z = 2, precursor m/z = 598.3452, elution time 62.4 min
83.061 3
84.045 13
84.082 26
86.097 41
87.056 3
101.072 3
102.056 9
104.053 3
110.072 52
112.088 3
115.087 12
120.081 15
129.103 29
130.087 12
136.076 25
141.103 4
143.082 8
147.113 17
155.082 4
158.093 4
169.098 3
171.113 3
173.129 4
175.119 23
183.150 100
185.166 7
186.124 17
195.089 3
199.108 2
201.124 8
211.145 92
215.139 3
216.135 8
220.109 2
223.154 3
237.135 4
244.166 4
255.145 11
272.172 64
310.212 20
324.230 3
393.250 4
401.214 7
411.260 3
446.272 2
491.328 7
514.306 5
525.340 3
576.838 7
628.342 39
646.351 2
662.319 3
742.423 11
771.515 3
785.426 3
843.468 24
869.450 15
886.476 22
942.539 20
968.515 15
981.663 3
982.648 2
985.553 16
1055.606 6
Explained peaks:
y1: 175.119
y2: 272.172
y3: 401.214
y4: 514.306
y6: 785.426
y7: 886.476
y8: 985.553
b2: 211.145
b3: 310.212
b4: 411.260
y1-NH3: 158.093
y2-NH3: 255.145
y7-NH3: 869.450
y8-NH3: 968.515
b4-H2O: 393.250
a2: 183.150
internal-VT-CO: 173.129
internal-VT: 201.124
imm(E-H2O): 84.045
imm(L/I): 86.097
imm(E): 102.056
imm(R-NH3): 112.088
ID: PLVTRN[Deamidated]IEPR
Confidence in the match: favoured
Other possibilities: PLVTR[Deamidated]NIEPR (outside chance)
Too few site-determining ions to place the modification firmly.
Species: Homo sapiens

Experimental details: Biological source: Homo sapiens. Recorded for this sample: material: colon mucosa biopsy (sigmoid); clinical group: healthy control; method: nanoLC C18, Q Exactive Plus, positive DDA, label-free. The enzyme used for digestion was trypsin. How were the ions fragmented? By HCD.